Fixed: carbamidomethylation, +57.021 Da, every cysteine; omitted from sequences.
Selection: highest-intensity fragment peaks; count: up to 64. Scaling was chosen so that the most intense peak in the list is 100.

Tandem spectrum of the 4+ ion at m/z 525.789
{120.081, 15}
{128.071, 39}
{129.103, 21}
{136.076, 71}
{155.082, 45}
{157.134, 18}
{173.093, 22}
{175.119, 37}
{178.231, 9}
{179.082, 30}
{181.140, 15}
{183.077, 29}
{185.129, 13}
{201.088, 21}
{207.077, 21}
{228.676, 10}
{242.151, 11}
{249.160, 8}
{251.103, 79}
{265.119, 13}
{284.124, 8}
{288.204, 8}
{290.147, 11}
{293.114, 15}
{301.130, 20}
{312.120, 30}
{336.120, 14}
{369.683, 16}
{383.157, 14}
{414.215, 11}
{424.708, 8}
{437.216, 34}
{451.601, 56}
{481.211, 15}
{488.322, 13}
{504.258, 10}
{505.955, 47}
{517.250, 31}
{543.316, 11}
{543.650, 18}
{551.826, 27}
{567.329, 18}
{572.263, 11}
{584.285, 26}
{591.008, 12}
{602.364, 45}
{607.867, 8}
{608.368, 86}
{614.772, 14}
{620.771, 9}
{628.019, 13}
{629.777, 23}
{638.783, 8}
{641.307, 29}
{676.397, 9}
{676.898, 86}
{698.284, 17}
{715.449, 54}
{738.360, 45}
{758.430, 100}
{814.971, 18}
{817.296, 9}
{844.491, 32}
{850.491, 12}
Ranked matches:
#1 EAEAAIYHLQLFEELR(+6.02)R(+6.02) (99%)
Modified residues: a heavy SILAC label on R16 and a heavy SILAC label on R17; Calculated mass: 2099.1202 Da; Protein's organism: Homo sapiens; Residues whose order the peaks leave open: E1-A2, Q10-E14, L15-R16
Peak assignments: [(120.081, "immonium F"), (136.076, "immonium Y"), (157.134, "internal AI-CO"), (173.093, "a2"), (181.140, "y1"), (183.077, "b2-H2O"), (185.129, "internal AI"), (201.088, "b2"), (228.676, "y3++"), (242.151, "internal LQ"), (301.130, "internal YH"), (312.120, "b3-H2O"), (383.157, "b4-H2O"), (414.215, "internal IYH"), (451.601, "y10+++"), (505.955, "y11+++"), (543.316, "y8-NH3++"), (543.650, "y12+++"), (551.826, "y8++"), (567.329, "y13+++"), (591.008, "y14+++"), (608.368, "y9++"), (676.898, "y10++"), (758.430, "y11++"), (814.971, "y12++"), (850.491, "y13++")]

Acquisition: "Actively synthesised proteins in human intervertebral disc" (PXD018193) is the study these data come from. The sample comes from Homo sapiens. Experimental condition: material: annulus fibrosus; clinical group: adolescent idiopathic scoliosis (young, non-degenerated); treatment: ex vivo explant culture with heavy arginine and lysine in hypoxia (1% oxygen); time: 7 days; medium: arginine- and lysine-free alpha-MEM with 10% dialysed FBS, Arg6 and Lys4. Protein digestion was performed with trypsin. The instrument was Orbitrap Fusion Lumos, and the fragmentation method was HCD.